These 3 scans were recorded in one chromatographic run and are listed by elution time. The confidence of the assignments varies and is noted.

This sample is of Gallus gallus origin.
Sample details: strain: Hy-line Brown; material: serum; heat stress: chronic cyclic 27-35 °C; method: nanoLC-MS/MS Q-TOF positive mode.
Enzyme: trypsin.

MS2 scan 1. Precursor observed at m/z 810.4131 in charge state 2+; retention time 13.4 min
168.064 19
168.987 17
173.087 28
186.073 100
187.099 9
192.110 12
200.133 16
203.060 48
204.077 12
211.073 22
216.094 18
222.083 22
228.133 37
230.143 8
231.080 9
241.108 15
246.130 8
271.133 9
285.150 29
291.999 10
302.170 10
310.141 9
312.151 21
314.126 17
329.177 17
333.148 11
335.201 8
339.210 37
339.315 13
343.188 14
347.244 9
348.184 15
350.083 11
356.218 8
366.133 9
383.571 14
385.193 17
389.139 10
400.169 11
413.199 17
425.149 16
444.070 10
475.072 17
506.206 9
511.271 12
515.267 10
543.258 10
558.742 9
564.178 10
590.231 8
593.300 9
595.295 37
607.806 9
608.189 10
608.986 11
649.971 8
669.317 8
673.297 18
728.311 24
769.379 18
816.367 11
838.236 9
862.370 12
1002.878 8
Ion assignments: {"y3 +TSK": 335.201, "y5 +PY": 595.295, "b2 +IN": 228.133, "b3 +G": 285.150, "a2": 200.133}
Best match: INGVQTPTDVPYTSK, probability 0.90

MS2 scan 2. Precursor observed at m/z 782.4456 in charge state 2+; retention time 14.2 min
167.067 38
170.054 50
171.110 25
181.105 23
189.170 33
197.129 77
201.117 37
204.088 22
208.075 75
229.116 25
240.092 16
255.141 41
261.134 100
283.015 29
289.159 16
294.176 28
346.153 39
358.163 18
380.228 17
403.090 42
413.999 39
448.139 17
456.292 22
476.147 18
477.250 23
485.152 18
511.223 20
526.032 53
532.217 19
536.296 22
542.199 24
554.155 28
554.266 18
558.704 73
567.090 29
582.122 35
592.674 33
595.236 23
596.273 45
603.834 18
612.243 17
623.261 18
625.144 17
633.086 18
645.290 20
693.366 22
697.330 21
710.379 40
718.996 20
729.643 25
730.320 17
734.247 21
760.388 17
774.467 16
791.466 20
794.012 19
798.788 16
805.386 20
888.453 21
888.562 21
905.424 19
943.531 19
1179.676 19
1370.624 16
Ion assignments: {"y4": 456.292, "b4": 358.163, "b7 +PVR": 710.379, "b12": 1179.676, "y2-NH3": 255.141, "b3-NH3": 240.092, "b6-H2O": 536.296, "b7-NH3": 693.366}
Best match: AANTPVRPTTVALPR, probability 0.90

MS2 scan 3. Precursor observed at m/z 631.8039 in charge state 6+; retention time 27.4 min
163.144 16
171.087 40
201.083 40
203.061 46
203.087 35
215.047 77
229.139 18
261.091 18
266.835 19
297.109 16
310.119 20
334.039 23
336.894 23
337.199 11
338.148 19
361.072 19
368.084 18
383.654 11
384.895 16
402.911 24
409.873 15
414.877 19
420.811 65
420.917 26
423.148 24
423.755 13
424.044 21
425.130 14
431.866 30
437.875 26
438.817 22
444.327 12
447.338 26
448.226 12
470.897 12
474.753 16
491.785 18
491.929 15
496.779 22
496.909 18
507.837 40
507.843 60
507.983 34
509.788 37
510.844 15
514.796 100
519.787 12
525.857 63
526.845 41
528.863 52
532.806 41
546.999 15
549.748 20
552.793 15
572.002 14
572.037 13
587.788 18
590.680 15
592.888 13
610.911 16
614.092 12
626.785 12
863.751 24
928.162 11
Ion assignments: no assignments
Best match: no confident match